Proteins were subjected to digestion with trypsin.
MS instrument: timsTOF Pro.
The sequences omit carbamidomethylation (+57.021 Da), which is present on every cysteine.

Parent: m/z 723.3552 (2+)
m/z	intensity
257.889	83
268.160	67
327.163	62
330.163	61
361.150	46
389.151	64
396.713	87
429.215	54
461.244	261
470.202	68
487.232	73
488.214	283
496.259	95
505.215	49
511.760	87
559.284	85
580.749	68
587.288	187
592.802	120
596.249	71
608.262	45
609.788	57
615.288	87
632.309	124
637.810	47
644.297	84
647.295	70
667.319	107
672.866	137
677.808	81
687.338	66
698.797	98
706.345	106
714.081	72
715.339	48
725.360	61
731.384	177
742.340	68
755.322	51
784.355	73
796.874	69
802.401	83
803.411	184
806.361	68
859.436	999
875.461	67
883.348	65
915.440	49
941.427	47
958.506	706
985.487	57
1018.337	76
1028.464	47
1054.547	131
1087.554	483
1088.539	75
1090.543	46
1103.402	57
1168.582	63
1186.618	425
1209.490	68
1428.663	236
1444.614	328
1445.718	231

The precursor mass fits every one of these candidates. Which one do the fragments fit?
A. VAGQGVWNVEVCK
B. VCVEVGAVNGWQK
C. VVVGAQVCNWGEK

VCVEVGAVNGWQK, candidate B. Matching the b and y ions to the spectrum gives 1 for A, 12 for B and 0 for C.

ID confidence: 99%
Identified fragments: y8 (859.436); y9 (958.506); y10 (1087.554); y11 (1186.618); b4 (488.214); y3 (461.244); prec (1445.718); b5 (587.288); y6 (731.384); y5 (632.309); y5-NH3 (615.288); a5 (559.284); b6 (644.297); y7 (802.401); b4-H2O (470.202); y11-H2O (1168.582); b10 (985.487); b7 (715.339)